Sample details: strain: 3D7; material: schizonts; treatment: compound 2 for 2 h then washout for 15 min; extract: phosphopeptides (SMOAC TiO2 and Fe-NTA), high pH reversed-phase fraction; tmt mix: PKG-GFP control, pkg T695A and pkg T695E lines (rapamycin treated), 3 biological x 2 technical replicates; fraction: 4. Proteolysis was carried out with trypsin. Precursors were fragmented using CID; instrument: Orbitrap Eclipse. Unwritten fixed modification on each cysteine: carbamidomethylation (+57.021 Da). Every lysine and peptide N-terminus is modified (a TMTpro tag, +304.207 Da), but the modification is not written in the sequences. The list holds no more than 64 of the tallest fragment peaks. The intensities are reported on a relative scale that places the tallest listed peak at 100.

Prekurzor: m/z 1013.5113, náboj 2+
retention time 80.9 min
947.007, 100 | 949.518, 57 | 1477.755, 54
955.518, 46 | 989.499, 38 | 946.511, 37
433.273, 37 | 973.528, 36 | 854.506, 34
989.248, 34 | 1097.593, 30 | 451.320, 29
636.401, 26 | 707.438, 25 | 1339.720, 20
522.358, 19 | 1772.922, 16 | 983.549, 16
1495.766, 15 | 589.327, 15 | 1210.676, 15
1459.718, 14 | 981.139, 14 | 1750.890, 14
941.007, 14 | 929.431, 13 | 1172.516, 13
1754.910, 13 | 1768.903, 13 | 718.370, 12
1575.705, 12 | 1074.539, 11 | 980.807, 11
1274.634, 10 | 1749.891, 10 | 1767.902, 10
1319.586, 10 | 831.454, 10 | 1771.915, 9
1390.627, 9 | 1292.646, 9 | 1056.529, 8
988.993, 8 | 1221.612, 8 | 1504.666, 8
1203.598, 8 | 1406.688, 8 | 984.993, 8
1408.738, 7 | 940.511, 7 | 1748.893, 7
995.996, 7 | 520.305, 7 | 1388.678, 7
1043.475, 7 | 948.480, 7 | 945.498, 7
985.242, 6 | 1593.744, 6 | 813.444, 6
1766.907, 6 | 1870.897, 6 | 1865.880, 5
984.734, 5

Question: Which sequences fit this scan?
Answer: QSS[Phospho]EINEFANAK (very strong, 99%)

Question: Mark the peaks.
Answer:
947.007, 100 [?] | 949.518, 57 [?] | 1477.755, 54 [?]
955.518, 46 [?] | 989.499, 38 [?] | 946.511, 37 [?]
433.273, 37 [b1+] | 973.528, 36 [?] | 854.506, 34 [y5+]
989.248, 34 [?] | 1097.593, 30 [y7+] | 451.320, 29 [y1+]
636.401, 26 [y3+] | 707.438, 25 [y4+] | 1339.720, 20 [y9+]
522.358, 19 [y2+] | 1772.922, 16 [?] | 983.549, 16 [y6+]
1495.766, 15 [y11-H3PO4+] | 589.327, 15 [b3-H3PO4+] | 1210.676, 15 [y8+]
1459.718, 14 [?] | 981.139, 14 [?] | 1750.890, 14 [?]
941.007, 14 [?] | 929.431, 13 [b5+] | 1172.516, 13 [b7+]
1754.910, 13 [?] | 1768.903, 13 [?] | 718.370, 12 [b4-H3PO4+]
1575.705, 12 [b11+] | 1074.539, 11 [b7-H3PO4+] | 980.807, 11 [?]
1274.634, 10 [?] | 1749.891, 10 [?] | 1767.902, 10 [?]
1319.586, 10 [b8+] | 831.454, 10 [b5-H3PO4+] | 1771.915, 9 [?]
1390.627, 9 [b9+] | 1292.646, 9 [b9-H3PO4+] | 1056.529, 8 [?]
988.993, 8 [?] | 1221.612, 8 [b8-H3PO4+] | 1504.666, 8 [b10+]
1203.598, 8 [?] | 1406.688, 8 [b10-H3PO4+] | 984.993, 8 [?]
1408.738, 7 [y10-H3PO4+] | 940.511, 7 [?] | 1748.893, 7 [?]
995.996, 7 [?] | 520.305, 7 [b2+] | 1388.678, 7 [?]
1043.475, 7 [b6+] | 948.480, 7 [?] | 945.498, 7 [b6-H3PO4+]
985.242, 6 [?] | 1593.744, 6 [y11+] | 813.444, 6 [?]
1766.907, 6 [?] | 1870.897, 6 [?] | 1865.880, 5 [?]
984.734, 5 [?]

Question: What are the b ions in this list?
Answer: b1, b2, b5, b6, b7, b8, b9, b10 and b11.

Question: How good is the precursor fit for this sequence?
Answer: The m/z should be 1013.5105 in theory, so the error is +0.7 ppm.